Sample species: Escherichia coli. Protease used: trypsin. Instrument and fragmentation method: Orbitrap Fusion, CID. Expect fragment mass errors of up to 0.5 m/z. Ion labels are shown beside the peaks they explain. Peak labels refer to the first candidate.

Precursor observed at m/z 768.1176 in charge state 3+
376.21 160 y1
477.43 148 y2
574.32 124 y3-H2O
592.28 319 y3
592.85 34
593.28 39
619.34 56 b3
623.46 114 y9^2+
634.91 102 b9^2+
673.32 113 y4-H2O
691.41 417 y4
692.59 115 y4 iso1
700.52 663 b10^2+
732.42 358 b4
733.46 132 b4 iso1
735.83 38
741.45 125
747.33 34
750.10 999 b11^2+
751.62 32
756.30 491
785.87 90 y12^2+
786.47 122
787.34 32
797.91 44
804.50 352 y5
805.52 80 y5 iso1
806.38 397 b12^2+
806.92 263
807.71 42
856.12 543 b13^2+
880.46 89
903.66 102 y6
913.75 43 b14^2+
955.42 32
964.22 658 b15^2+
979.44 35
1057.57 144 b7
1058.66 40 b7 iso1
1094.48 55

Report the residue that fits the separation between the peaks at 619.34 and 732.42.
Gap: 113.08 | Match: leucine or isoleucine (L/I) | Residue mass: 113.08

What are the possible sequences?
1. [TMT6plex]-YLLLPNNPNMVIVDTK[TMT6plex]	0.99

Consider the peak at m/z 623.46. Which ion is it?
Ion y9^2+ is the peak at m/z 623.46: the last 9 residues (PNMVIVDTK), charge 2+.

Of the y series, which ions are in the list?
y1, y2, y3, y4, y5, y6, y9 and y12.

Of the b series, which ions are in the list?
b3, b4, b7, b9, b10, b11, b12, b13, b14 and b15.

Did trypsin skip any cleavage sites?
No.